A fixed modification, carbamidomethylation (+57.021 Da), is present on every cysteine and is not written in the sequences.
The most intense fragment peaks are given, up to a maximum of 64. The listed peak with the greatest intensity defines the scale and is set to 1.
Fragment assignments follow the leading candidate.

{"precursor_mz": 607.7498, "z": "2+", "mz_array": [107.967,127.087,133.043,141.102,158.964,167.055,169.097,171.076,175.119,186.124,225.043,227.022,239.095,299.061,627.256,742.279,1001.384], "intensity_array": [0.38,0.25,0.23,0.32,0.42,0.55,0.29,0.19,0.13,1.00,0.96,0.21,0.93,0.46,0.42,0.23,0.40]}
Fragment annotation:
y1 +R	175.119
y4 +EYC	627.256
y5 +D	742.279
y7 +CV	1001.384
a2	186.124
imm C(cam)	133.043
ID: NVCVDEYCR, 0.99
Modified residues: only the fixed ones
Chemical formula: C48H75N15O18S2
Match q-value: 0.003
From protein: Mucin 19, oligomeric (Muc19, A0A0G2JXL5)
Protein's organism: Rattus norvegicus
Order not fixed by the main ion series: N1-V2, C3-V4, E6-C8

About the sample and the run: Organism(s): Rattus norvegicus. The sample: method: nanoLC-MS/MS, data-dependent acquisition, label-free. Proteins were cut into peptides with trypsin.